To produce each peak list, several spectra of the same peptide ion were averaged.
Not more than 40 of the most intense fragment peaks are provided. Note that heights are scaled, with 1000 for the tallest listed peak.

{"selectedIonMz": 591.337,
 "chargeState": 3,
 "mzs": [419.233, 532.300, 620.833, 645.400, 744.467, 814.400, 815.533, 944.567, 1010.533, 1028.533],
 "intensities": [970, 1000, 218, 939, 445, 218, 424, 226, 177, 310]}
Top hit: TIVAAGSVEEAVILPFR (highly likely)
Modified residues: none
Molecular formula: C81H134N20O24
Theoretical neutral mass: 1770.9880 Da
Protein: SH3 and multiple ankyrin repeat domains protein 2 (Shank2, Q9QX74)
Residues: 999-1015
Residues the ladder does not order: T1-E9, P15-R17
Peaks accounted for:
  419.233 y3
  645.400 y5
  744.467 y6
  815.533 y7
  944.567 y8
  1028.533 b11
  1010.533 b11-18

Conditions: The material is from Rattus norvegicus. Fragmentation type: CID.